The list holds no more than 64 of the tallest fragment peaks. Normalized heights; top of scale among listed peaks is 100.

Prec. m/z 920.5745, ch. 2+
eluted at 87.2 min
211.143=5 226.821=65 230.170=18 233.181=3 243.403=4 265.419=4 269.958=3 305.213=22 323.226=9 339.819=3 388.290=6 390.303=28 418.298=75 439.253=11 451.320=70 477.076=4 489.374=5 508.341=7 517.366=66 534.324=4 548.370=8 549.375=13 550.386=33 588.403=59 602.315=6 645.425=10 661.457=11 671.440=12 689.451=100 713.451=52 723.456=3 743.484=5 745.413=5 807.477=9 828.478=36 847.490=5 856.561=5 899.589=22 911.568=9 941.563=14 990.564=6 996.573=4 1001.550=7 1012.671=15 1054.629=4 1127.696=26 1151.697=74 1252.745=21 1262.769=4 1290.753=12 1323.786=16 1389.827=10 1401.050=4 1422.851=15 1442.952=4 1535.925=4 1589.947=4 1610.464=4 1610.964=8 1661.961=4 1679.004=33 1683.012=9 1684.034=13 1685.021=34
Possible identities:
* [+304.2071]-LVATPLIDYVK[+304.2071] (confidence 99%)
PTMs: a TMTpro tag on the N-terminus and a TMTpro tag on K11
Precursor error: -1.2 ppm
Share of listed intensity explained: 71%
Bond coverage: 9 of 10
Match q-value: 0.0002
Protein match: DUF4403 family protein (Bd2538, Q6MK73)
Location: 417-427
Taxon: Bdellovibrio bacteriovorus
Observed mass: 1839.134 Da
Ions assigned:
211.143=5(int(PL)) 226.821=65(?) 230.170=18(?) 233.181=3(?) 243.403=4(?) 265.419=4(?) 269.958=3(?) 305.213=22(tag ion) 323.226=9(?) 339.819=3(?) 388.290=6(?) 390.303=28(a1) 418.298=75(b1) 439.253=11(int(PLID)) 451.320=70(y1) 477.076=4(?) 489.374=5(a2) 508.341=7(?) 517.366=66(b2) 534.324=4(?) 548.370=8(?) 549.375=13(?) 550.386=33(y2) 588.403=59(b3) 602.315=6(int(PLIDY)) 645.425=10(?) 661.457=11(a4) 671.440=12(b4-H2O) 689.451=100(b4) 713.451=52(y3) 723.456=3(?) 743.484=5(?) 745.413=5(?) 807.477=9(?) 828.478=36(y4) 847.490=5(?) 856.561=5(?) 899.589=22(b6) 911.568=9(parent-H2O++) 941.563=14(y5) 990.564=6(?) 996.573=4(?) 1001.550=7(?) 1012.671=15(b7) 1054.629=4(?) 1127.696=26(b8) 1151.697=74(y7) 1252.745=21(y8) 1262.769=4(a9) 1290.753=12(b9) 1323.786=16(y9) 1389.827=10(b10) 1401.050=4(?) 1422.851=15(y10) 1442.952=4(?) 1535.925=4(?) 1589.947=4(?) 1610.464=4(?) 1610.964=8(?) 1661.961=4(?) 1679.004=33(?) 1683.012=9(?) 1684.034=13(?) 1685.021=34(?)

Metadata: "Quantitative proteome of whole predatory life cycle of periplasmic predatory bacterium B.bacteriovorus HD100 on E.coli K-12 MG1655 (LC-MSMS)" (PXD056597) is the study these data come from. organism=Bdellovibrio bacteriovorus HD100. Recorded for this sample: strain: HD100 and K-12 MG1655; material: cell pellet; genotype: wild type; medium: Ca/HEPES buffer. The peptides result from digestion with trypsin. The measurements were made on Orbitrap Fusion Lumos.